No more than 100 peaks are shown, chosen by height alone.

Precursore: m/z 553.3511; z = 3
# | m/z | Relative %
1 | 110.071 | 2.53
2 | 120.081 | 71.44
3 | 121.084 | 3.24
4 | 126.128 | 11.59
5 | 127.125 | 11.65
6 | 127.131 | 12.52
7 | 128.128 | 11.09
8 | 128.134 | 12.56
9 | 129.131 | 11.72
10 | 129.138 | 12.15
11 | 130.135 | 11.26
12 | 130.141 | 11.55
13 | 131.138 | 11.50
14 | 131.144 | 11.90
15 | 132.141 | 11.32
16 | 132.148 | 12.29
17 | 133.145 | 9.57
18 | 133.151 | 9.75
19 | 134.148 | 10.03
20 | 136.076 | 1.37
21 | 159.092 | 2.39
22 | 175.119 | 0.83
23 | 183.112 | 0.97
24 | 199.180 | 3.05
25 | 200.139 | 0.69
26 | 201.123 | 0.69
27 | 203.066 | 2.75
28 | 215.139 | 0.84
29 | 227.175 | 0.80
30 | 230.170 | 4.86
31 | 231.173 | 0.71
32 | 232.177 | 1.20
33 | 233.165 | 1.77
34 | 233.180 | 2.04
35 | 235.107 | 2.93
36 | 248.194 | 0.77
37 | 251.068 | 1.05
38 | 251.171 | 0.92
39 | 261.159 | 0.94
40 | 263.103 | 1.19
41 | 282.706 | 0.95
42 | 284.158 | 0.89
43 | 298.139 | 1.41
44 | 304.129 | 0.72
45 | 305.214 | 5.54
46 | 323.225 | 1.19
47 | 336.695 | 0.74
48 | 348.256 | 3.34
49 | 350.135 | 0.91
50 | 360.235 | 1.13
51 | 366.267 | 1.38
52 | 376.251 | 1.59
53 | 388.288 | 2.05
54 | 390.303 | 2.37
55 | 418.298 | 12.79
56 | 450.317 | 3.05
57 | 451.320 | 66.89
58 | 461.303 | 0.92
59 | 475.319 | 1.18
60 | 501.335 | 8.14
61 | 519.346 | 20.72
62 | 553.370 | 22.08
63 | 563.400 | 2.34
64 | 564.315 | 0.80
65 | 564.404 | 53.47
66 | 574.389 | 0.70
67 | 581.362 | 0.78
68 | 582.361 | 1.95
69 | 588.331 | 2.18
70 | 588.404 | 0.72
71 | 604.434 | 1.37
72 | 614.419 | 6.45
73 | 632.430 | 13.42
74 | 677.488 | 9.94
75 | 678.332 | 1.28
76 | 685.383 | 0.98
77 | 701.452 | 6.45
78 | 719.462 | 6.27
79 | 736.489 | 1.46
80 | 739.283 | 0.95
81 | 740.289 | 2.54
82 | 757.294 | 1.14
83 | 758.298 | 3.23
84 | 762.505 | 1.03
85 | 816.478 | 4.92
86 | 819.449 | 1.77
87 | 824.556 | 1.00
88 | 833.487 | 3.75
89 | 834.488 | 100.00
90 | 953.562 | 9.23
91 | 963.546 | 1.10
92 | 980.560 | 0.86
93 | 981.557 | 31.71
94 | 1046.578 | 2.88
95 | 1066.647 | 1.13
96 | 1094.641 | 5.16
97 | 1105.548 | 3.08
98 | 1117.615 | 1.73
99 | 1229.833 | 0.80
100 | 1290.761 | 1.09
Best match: [TMTpro]-LTLSDFLIK[TMTpro]
How sure: 0.99
Not ruled out: none close
Calculated mass: 1657.0311 Da
Error: +0.2 ppm
Backbone bonds with an ion: 8 of 8
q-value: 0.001
Protein: Kalirin (Kalrn, P97924)
Species: Rattus norvegicus
Neutral mass: 1657.031 Da
Stretches of unproven order: none
Marked peaks: [(834.488, "b5"), (120.081, "Imm-F"), (451.320, "y1"), (564.404, "y2"), (981.557, "b6"), (519.346, "b2"), (632.430, "b3"), (418.298, "b1"), (128.134, "reporter ion"), (127.131, "reporter ion"), (132.148, "reporter ion"), (129.138, "reporter ion"), (131.144, "reporter ion"), (129.131, "reporter ion"), (127.125, "reporter ion"), (126.128, "reporter ion"), (130.141, "reporter ion"), (131.138, "reporter ion"), (132.141, "reporter ion"), (130.135, "reporter ion"), (128.128, "reporter ion"), (134.148, "reporter ion"), (677.488, "y3"), (133.151, "reporter ion"), (133.145, "reporter ion"), (953.562, "a6"), (501.335, "b2-H2O"), (701.452, "b4-H2O"), (614.419, "b3-H2O"), (719.462, "b4"), (305.214, "whole tag"), (1094.641, "b7"), (816.478, "b5-H2O"), (121.084, "Imm-F isotope"), (199.180, "int. LI-CO"), (235.107, "int. DF-CO"), (203.066, "int. SD"), (390.303, "a1"), (233.165, "int. FL-CO"), (604.434, "a3"), (263.103, "int. DF"), (1066.647, "a7"), (963.546, "b6-H2O"), (824.556, "y4"), (183.112, "int. LS-H2O"), (282.706, "y2^2"), (261.159, "int. FL"), (350.135, "int. SDF"), (215.139, "int. TL"), (227.175, "int. LI"), (201.123, "int. LS")]

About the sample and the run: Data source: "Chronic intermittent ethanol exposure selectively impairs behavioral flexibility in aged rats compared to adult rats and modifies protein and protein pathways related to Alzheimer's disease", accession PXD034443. The biological source of the sample is Rattus norvegicus. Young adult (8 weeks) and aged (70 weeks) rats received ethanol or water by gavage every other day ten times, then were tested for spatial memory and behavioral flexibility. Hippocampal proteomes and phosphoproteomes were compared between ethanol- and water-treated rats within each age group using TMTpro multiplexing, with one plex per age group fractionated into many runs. Sample details: material: hippocampus; time: young adult (8 weeks old at start); tmt mix: ethanol gavage and water gavage rats; fraction: 22. Peptides were generated by digestion with trypsin. Note that the instrument was Q Exactive HF.